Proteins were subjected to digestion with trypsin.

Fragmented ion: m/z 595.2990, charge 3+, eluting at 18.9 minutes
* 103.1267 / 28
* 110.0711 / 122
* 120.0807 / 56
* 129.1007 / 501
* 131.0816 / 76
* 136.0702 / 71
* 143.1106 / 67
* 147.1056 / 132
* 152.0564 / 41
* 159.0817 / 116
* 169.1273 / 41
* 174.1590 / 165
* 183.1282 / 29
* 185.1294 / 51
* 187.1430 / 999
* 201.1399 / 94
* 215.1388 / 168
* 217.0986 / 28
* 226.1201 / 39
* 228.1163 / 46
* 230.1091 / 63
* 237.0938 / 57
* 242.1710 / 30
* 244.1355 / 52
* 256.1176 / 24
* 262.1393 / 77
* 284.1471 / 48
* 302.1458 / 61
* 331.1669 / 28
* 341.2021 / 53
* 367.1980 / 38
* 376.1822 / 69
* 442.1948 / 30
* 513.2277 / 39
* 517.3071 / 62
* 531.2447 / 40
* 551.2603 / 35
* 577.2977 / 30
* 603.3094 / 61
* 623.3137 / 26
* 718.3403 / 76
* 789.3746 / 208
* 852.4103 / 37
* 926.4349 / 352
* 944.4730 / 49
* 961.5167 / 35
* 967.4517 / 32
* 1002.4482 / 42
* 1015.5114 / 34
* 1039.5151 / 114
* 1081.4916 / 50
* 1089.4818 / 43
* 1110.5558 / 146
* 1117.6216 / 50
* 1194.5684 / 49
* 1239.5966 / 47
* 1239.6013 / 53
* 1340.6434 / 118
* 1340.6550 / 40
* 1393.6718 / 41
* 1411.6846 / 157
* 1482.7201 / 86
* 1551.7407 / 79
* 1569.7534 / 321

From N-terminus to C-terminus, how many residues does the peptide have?
Peptide length = 17 residues.

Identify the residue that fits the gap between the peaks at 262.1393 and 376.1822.
The difference is 114.0429, which corresponds to asparagine (N), residue mass 114.0429.

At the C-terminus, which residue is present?
It is lysine (K).

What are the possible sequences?
TLSAATEALHADNINDK
Chance of being right: 0.99

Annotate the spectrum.
262.1393 -> y2 | 376.1822 -> y3 | 603.3094 -> y5 | 718.3403 -> y6 | 789.3746 -> y7 | 926.4349 -> y8 | 1039.5151 -> y9 | 1110.5558 -> y10 | 1239.5966 -> y11 | 1340.6434 -> y12 | 1411.6846 -> y13 | 1482.7201 -> y14 | 1569.7534 -> y15 | 215.1388 -> b2 | 129.1007 -> y1-H2O | 1393.6718 -> y13-H2O | 1551.7407 -> y15-H2O | 187.1430 -> a2 | 185.1294 -> AL internal | 110.0711 -> imm. H

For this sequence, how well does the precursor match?
Using the theoretical m/z of 595.2989, one obtains an error of +0.2 ppm.